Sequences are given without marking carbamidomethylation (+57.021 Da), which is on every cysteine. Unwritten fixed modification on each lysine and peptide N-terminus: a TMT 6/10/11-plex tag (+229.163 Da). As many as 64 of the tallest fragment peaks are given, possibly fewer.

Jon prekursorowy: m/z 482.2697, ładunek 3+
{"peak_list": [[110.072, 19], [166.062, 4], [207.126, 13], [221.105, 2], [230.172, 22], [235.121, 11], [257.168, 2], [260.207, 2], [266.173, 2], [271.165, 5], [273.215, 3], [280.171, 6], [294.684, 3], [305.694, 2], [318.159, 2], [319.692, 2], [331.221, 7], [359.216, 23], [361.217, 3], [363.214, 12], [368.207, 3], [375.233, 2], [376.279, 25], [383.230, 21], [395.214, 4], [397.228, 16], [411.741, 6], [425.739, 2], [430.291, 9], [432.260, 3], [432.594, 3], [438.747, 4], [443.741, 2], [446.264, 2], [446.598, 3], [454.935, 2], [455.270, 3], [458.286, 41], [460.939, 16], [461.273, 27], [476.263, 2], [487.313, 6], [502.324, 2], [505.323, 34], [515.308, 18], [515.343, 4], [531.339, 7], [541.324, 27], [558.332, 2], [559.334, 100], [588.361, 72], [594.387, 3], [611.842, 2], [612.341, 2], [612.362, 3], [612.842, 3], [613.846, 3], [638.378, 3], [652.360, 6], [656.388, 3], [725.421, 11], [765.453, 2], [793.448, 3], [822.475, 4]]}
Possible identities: {"EVTPHM[Oxidation]EK": "99%"}
PTMs: oxidation on M6; Elemental formula: C57[13C]8H107N13[15N]2O19S; Backbone bonds with an ion: 7 of 7; Protein match: Methyl-accepting chemotaxis sensory transducer (Dhaf_1610, B8FPD3); Protein positions: 153-160; Precursor neutral mass: 1443.787 Da
Fragment annotation: 559.33 [b3]; 588.36 [y3-CH4SO]; 458.29 [b2]; 505.32 [y2]; 541.32 [b3-H2O]; 376.28 [y1]; 359.22 [b1]; 230.17 [whole tag]; 110.07 [immonium H]; 397.23 [b5++]; 460.94 [parent-CH4SO+++]; 207.13 [internal-PH-CO]; 363.21 [y4-CH4SO++]; 235.12 [internal-PH]; 725.42 [y4-CH4SO]; 430.29 [a2]; 531.34 [a3]; 331.22 [a1]; 411.74 [y5-CH4SO++]; 652.36 [y3]; 487.31 [y2-H2O]; 822.48 [y5-CH4SO]; 395.21 [y4++]; 656.39 [b4]; 638.38 [b4-H2O]; 793.45 [b5]; 476.26 [parent-H2O+++]; 443.74 [y5++]; 765.45 [a5]

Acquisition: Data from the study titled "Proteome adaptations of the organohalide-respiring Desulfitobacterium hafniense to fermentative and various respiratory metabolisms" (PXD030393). Organism(s): Desulfitobacterium hafniense DCB-2. Sample conditions: strain: DCB-2; material: cells; extract: OFF-Gel peptide fraction; fraction: 05. Proteolysis: trypsin. The instrument was Orbitrap Fusion Lumos, and the fragmentation method was HCD.